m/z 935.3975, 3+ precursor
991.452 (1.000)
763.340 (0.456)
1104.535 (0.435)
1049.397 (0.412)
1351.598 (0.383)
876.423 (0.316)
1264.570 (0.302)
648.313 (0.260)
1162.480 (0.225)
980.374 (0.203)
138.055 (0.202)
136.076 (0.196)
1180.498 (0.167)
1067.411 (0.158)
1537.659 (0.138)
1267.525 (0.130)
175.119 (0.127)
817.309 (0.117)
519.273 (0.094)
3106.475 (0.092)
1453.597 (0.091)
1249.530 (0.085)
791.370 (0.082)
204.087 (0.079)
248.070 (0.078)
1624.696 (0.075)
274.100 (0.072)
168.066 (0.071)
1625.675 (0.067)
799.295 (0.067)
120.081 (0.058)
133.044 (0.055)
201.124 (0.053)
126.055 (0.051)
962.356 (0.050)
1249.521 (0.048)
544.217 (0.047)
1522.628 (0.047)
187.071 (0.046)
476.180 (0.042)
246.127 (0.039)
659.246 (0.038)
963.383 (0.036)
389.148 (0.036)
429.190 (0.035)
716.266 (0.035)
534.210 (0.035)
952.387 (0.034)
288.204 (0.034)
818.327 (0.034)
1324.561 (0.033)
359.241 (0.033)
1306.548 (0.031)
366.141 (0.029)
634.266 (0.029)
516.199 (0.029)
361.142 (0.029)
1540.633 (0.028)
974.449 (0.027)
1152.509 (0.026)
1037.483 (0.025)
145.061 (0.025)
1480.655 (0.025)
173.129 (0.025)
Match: SGFHDDGTYSLSGESC(+57.02)IDIDEC(+57.02)ALR - 99%
Modified residues: carbamidomethylation on C16 and carbamidomethylation on C22
Monoisotopic mass: 2803.1701 Da
Mass error: +0.2 ppm
Order not shown by the fragments: S1-G2, F3-H4
Fragment ions: 175.119 (y1), 288.204 (y2), 359.241 (y3), 519.273 (y4), 648.313 (y5), 763.340 (y6), 876.423 (y7), 991.452 (y8), 1104.535 (y9), 1264.570 (y10), 1351.598 (y11), 1480.655 (y12), 1537.659 (y13), 1624.696 (y14), 145.061 (b2), 429.190 (b4), 544.217 (b5), 659.246 (b6), 716.266 (b7), 817.309 (b8), 980.374 (b9), 1067.411 (b10), 534.210 (b10 2+), 1180.498 (b11), 1267.525 (b12), 634.266 (b12 2+), 1324.561 (b13), 1453.597 (b14), 1540.633 (b15), 799.295 (b8-H2O), 962.356 (b9-H2O), 1049.397 (b10-H2O), 1162.480 (b11-H2O), 1249.521 (b12-H2O), 1306.548 (b13-H2O), 1522.628 (b15-H2O), 952.387 (a9), 173.129 (SL-CO internal), 187.071 (GE internal), 201.124 (SL internal), 248.070 (SC(+57.02) internal), 389.148 (C(+57.02)ID internal), 476.180 (SC(+57.02)ID internal), 120.081 (Imm-F), 133.044 (Imm-C(cam)), 136.076 (Imm-Y)

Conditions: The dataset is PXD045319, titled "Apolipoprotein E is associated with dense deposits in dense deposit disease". The sample under study is from Homo sapiens. Recorded for this sample: material: laser-microdissected glomeruli (FFPE kidney biopsy). Proteolysis: trypsin.